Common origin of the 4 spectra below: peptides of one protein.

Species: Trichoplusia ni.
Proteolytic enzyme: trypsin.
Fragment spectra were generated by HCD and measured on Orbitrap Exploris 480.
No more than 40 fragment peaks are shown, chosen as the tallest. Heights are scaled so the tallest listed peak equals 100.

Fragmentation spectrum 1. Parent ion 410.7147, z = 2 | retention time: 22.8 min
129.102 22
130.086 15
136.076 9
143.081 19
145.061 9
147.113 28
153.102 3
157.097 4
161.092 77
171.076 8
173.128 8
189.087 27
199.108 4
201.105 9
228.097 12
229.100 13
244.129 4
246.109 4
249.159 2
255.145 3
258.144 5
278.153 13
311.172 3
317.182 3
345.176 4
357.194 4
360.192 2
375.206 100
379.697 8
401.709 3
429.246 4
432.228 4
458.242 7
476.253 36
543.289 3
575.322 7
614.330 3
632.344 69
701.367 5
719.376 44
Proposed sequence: TSGVTPMK
Est. probability: 0.99
Ion assignments:
  129.102 y1-H2O
  130.086 y1-NH3
  145.061 internal-SG
  147.113 y1
  157.097 internal-GV
  161.092 a2
  171.076 b2-H2O
  189.087 b2
  199.108 internal-TP
  201.105 internal-PM-CO
  228.097 b3-H2O
  229.100 internal-PM
  244.129 internal-SGV
  246.109 b3
  258.144 internal-GVT
  278.153 y2
  317.182 a4
  345.176 b4
  357.194 y3-H2O
  360.192 y7 2+
  375.206 y3
  401.709 precursor-H2O 2+
  458.242 y4-H2O
  476.253 y4
  575.322 y5
  614.330 y6-H2O
  632.344 y6
  701.367 y7-H2O
  719.376 y7

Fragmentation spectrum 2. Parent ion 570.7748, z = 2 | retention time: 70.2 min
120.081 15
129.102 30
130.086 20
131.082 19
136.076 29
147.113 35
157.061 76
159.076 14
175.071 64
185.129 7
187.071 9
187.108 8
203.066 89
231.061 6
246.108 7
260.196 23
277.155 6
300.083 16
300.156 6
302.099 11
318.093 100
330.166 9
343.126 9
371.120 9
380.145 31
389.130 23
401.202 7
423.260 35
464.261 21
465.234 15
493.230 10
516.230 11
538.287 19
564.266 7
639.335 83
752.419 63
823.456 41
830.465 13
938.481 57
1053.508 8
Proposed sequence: SDDALTDYLK
Est. probability: 0.99
Ion assignments:
  129.102 y1-H2O
  130.086 y1-NH3
  136.076 imm Y
  147.113 y1
  159.076 internal-DA-CO
  175.071 a2
  185.129 internal-AL
  187.071 internal-DA
  203.066 b2
  231.061 internal-DD
  260.196 y2
  277.155 internal-YL
  300.083 b3-H2O
  300.156 internal-DAL
  302.099 internal-DDA
  318.093 b3
  330.166 internal-LTD
  371.120 b4-H2O
  380.145 internal-TDY
  389.130 b4
  401.202 internal-DALT
  423.260 y3
  493.230 internal-LTDY
  538.287 y4
  639.335 y5
  752.419 y6
  823.456 y7
  938.481 y8
  1053.508 y9

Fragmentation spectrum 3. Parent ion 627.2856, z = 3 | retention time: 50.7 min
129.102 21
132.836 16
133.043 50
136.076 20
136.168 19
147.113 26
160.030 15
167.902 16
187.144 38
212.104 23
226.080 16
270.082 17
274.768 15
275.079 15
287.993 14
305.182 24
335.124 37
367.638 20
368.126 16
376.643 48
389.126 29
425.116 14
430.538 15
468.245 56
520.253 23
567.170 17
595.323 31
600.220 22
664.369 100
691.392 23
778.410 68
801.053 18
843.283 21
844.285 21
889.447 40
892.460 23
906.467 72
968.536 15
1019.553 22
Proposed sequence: C(cam)NGGPNC(cam)TIQNPVYGTK
Est. probability: 0.99
Ion assignments:
  129.102 y1-H2O
  133.043 a1
  136.076 imm Y
  147.113 y1
  212.104 internal-PN
  275.079 b2
  305.182 y3
  389.126 b4
  468.245 y4
  600.220 b6
  664.369 y6
  778.410 y7
  843.283 b8-H2O
  844.285 b8-H2O isotope
  889.447 y8-NH3
  906.467 y8
  1019.553 y9

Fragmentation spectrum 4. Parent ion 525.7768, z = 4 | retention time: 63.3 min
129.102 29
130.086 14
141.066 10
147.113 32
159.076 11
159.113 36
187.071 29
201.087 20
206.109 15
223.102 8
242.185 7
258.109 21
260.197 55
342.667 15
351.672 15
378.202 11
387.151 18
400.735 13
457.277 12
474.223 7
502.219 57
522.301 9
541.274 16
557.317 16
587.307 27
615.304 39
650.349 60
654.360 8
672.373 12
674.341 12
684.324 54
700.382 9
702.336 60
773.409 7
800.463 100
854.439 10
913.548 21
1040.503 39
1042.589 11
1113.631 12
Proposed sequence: RQC(cam)GLSVGEAELPTRADLK
Est. probability: 0.99
Ion assignments:
  129.102 y1-H2O
  130.086 y1-NH3
  147.113 y1
  159.076 internal-GE-CO
  187.071 internal-GE
  201.087 internal-EA
  223.102 b3 2+
  242.185 y2-H2O
  258.109 internal-GEA
  260.197 y2
  342.667 b6-H2O 2+
  351.672 b6 2+
  387.151 internal-GEAE
  400.735 y7 2+
  457.277 y8 2+
  474.223 a4
  502.219 b4
  541.274 internal-PTRAD
  557.317 y10 2+
  587.307 a5
  615.304 b5
  650.349 y12 2+
  654.360 internal-PTRADL
  674.341 a6
  684.324 b6-H2O
  702.336 b6
  800.463 y7
  854.439 b16-H2O 2+
  913.548 y8
  1040.503 b10-H2O
  1042.589 y9
  1113.631 y10

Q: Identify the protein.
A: Chromodomain-helicase-DNA-binding protein 7 (LOC113501251, A0A7E5WBN9).